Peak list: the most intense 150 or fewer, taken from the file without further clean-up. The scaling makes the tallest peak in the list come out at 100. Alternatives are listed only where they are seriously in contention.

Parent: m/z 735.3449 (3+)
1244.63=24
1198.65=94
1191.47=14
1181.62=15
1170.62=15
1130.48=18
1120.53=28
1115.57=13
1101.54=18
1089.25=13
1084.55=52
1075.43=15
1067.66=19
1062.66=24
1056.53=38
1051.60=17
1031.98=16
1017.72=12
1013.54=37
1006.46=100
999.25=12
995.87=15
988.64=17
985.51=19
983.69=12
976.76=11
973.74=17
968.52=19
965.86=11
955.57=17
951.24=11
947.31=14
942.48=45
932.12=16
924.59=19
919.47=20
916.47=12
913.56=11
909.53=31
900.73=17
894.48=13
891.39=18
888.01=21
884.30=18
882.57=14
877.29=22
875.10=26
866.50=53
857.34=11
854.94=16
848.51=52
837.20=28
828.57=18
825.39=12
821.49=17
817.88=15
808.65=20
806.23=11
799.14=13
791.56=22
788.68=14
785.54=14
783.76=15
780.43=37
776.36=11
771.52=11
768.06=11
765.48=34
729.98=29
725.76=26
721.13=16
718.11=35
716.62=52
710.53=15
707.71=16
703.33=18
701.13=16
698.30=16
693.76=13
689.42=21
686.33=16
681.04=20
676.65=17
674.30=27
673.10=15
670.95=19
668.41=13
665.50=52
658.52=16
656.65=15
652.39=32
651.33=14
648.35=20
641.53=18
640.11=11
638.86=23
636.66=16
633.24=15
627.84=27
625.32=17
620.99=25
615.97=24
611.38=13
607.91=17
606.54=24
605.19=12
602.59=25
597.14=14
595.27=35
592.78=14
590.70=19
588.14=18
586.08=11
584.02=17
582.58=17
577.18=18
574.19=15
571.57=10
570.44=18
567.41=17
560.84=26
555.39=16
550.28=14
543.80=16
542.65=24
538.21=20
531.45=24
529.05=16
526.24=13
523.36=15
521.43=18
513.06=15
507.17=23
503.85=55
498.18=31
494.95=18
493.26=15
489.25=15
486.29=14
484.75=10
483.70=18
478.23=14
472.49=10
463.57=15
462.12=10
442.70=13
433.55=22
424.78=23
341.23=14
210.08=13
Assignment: SRGFGFITFANPENASDAM[Oxidation]R (confident)
Cleavages seen: 9 of 19
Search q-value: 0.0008
Taxon: Pogona vitticeps
Order not fixed by the main ion series: S1-F6, N14-A15, S16-R20
Peak labels:
595.27 → y5
780.43 → y7
909.53 → y8
1006.46 → y9
503.85 → y9(2+)
1120.53 → y10
560.84 → y10(2+)
1191.47 → y11
652.39 → b6
765.48 → b7
866.50 → b8
1013.54 → b9
1084.55 → b10
1198.65 → b11
891.39 → y8-H2O
848.51 → b8-H2O
648.35 → b12(2+) or y6-H2O

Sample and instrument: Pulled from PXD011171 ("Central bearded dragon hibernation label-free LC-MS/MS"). The specimen is from Pogona vitticeps. Peptides were produced with trypsin as the protease. These spectra were measured on Orbitrap Fusion Lumos. MS2 resolution: low (0.5 m/z tolerance).